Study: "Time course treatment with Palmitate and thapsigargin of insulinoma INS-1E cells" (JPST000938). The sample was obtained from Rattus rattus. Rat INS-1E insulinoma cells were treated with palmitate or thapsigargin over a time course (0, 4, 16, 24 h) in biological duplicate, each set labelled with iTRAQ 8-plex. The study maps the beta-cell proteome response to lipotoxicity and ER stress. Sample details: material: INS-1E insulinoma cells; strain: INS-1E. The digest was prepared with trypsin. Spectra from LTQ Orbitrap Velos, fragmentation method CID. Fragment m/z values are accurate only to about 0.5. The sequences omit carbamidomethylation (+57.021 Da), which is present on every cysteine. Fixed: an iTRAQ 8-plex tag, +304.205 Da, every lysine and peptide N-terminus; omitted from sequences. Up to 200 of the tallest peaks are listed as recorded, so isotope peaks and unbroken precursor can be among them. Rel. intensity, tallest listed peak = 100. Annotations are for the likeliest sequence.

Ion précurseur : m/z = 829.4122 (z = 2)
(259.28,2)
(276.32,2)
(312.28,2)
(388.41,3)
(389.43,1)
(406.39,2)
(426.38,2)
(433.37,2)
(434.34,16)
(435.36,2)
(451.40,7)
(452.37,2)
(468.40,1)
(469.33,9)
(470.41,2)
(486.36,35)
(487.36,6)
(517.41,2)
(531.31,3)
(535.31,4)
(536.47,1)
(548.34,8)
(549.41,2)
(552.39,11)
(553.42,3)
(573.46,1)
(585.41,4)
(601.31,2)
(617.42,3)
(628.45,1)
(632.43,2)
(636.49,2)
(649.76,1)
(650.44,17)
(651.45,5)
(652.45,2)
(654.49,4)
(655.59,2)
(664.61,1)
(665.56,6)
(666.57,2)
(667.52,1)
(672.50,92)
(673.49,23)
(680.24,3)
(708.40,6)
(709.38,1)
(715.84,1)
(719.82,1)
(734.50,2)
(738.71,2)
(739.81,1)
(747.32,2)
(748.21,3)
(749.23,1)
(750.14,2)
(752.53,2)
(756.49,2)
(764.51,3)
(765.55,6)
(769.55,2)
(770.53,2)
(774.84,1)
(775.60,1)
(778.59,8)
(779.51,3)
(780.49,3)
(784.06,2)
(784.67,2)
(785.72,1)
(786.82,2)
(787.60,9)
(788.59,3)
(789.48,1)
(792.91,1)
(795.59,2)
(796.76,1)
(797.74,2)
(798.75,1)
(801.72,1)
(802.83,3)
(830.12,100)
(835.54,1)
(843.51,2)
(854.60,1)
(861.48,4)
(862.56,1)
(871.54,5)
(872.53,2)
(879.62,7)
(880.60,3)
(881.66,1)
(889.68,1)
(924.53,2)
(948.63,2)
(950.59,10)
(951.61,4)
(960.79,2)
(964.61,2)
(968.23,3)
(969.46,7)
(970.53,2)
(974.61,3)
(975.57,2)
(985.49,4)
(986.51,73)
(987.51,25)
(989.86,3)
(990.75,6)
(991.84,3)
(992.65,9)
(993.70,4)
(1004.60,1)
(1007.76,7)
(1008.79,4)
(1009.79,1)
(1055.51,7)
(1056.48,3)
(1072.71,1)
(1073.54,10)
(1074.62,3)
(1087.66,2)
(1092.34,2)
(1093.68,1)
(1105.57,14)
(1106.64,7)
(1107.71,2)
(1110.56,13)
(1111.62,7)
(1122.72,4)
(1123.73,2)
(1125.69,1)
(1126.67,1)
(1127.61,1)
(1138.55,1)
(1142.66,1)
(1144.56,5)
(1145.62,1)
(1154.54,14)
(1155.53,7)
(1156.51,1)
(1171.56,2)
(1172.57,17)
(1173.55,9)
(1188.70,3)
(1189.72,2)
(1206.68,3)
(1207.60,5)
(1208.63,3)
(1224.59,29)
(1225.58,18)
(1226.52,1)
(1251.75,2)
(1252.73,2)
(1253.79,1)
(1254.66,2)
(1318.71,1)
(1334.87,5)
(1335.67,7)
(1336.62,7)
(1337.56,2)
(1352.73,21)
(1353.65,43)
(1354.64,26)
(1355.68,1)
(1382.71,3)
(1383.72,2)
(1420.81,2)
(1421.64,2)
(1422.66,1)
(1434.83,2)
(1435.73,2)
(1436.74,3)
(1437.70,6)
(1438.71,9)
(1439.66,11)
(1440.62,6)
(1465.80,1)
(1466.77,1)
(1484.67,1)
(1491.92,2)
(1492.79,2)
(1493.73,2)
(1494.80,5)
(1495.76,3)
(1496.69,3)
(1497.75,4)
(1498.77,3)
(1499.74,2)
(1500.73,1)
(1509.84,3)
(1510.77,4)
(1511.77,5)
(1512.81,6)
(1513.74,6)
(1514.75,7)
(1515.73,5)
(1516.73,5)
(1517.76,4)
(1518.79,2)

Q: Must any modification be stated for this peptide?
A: The answer is no.

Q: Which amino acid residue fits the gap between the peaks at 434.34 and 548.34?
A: The gap is 114.00, which matches asparagine (N), residue mass 114.04.

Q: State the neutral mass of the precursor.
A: A neutral mass of 1656.810 Da follows from (m/z − 1.00728) × 2.

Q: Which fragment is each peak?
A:
- b1, 434.34
- b1+i, 435.36
- y4-NH3, 469.33
- y4-NH3+i, 470.41
- y4, 486.36
- y4+i, 487.36
- b2-NH3, 531.31
- b2, 548.34
- b2+i, 549.41
- y5, 585.41
- y6-H2O, 654.49
- y6-H2O+i, 655.59
- y6, 672.50
- y6+i, 673.49
- b3, 708.40
- b3+i, 709.38
- y7-H2O, 769.55
- y7, 787.60
- y7+i, 788.59
- a4, 843.51
- b4, 871.54
- b4+i, 872.53
- y8, 950.59
- y8+i, 951.61
- b5-NH3, 969.46
- b5-NH3+i, 970.53
- b5, 986.51
- b5+i, 987.51
- b6-H2O, 1055.51
- b6, 1073.54
- b6+i, 1074.62
- y9, 1110.56
- y9+i, 1111.62
- b7-H2O, 1154.54
- b7, 1172.57
- b7+i, 1173.55
- y10-H2O, 1206.68
- y10-NH3, 1207.60
- y10-NH3+i, 1208.63
- y10, 1224.59
- y10+i, 1225.58
- b9, 1382.71
- b9+i, 1383.72

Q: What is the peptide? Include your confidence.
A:
- ENCYDSVPITR - 99%

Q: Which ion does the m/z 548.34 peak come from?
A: The signal at m/z 548.34 is annotated b2: the first 2 residues (EN), charge 1+.